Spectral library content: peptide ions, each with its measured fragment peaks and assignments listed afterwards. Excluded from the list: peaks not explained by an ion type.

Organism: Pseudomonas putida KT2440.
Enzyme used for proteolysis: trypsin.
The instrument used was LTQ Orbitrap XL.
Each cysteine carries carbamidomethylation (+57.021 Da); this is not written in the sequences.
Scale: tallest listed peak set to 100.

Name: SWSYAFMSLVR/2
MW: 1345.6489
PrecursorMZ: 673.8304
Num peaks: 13
120.081 27 Imm-F
159.092 5 Imm-W
175.119 22 y1
246.124 72 a2
274.118 58 b2
343.138 9 b3-H2O
361.151 5 b3
474.300 10 y4
605.349 12 y5
752.410 46 y6
823.446 46 y7
986.510 30 y8
1073.542 100 y9
Reliability: 0.99

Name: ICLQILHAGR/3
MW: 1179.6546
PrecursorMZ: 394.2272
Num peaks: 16
84.045 2 Imm-Q-NH3
86.097 100 Imm-L/I
110.071 2 Imm-H
133.043 3 Imm-C(cam)
175.119 7 y1
242.150 6 internal-LQ
246.126 18 a2
274.121 6 b2
303.178 5 y3
389.221 6 y7-NH3^2
402.182 2 internal-CLQ
440.236 14 y4
534.295 2 y9^2
553.320 12 y5
666.403 13 y6
794.465 8 y7
Reliability: 0.99